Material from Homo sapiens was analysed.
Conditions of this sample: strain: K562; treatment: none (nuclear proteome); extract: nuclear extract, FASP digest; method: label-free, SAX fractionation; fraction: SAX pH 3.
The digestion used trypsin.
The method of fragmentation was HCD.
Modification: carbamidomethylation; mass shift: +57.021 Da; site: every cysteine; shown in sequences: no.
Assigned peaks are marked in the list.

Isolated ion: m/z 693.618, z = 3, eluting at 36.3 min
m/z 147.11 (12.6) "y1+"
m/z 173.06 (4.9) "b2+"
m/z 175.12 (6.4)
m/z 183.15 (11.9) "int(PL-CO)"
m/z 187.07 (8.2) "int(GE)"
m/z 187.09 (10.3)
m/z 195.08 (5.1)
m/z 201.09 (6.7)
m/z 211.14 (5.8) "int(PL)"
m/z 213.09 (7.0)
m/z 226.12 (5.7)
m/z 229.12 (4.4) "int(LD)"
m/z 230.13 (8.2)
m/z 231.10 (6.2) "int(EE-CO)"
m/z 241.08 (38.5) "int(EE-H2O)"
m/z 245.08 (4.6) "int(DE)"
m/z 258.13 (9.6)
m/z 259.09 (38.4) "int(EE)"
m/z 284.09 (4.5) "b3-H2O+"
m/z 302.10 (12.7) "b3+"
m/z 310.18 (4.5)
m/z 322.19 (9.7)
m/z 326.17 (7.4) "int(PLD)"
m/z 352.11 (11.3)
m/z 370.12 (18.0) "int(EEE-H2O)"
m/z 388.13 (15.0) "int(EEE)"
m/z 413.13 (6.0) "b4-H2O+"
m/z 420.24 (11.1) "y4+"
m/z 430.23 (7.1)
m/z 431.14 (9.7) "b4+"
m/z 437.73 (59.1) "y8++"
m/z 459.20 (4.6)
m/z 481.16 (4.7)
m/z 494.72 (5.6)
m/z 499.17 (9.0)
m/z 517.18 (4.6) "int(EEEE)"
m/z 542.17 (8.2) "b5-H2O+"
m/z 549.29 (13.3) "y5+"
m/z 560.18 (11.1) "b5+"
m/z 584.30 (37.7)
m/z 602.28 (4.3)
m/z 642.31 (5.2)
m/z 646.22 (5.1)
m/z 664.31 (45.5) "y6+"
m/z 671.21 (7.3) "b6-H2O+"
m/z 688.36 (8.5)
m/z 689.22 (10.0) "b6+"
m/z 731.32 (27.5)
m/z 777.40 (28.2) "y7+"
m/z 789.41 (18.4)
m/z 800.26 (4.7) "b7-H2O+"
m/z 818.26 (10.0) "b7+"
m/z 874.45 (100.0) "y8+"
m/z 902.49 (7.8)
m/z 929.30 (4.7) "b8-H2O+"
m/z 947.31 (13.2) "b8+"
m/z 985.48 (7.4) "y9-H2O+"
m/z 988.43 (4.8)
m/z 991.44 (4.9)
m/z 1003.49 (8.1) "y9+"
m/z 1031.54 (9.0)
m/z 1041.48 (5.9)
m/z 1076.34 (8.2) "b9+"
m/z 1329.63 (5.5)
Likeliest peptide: DGEEEEEEEEPLDESSVK
Match confidence: 99%
Close rivals: n/a
Elemental formula: C83H127N19O43 | Intensity explained: 68% | Source protein: Beta-catenin-like protein 1 (CTNNBL1, Q8WYA6) | Organism: Homo sapiens | Precursor neutral mass: 2077.832 Da | Order taken from the database: D1-G2, S15-V17